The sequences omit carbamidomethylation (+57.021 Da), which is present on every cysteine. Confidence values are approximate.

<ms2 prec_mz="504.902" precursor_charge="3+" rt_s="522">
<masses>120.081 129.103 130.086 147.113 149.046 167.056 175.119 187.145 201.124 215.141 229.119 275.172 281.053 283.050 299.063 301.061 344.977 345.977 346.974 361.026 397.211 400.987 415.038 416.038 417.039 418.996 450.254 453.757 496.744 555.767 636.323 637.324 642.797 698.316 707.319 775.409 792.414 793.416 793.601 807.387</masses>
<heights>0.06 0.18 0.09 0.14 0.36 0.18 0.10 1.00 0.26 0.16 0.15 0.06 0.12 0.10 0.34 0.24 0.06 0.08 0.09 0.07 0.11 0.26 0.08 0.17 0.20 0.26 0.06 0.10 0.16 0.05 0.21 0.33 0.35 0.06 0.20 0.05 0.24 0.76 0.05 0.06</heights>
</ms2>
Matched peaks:
147.113	y1
275.172	y3
555.767	y11^2+
642.797	y13^2+
707.319	y14^2+
229.119	b2
129.103	y1-H2O
130.086	y1-NH3
698.316	y14-H2O^2+
201.124	a2
120.081	F immonium
ID: VESSSGFRSDGEGAK [very likely, 90%]
PTMs: none; Calculated monoisotopic mass: 1511.6852 Da; Intensity explained: 21%; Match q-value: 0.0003; Measured neutral mass: 1511.684 Da; Order taken from the database: S5-E12, G13-A14

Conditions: The sample was sourced from Arabidopsis thaliana. Protease for the digest: trypsin. MS instrument: Orbitrap Exploris 480 | fragmentation: HCD.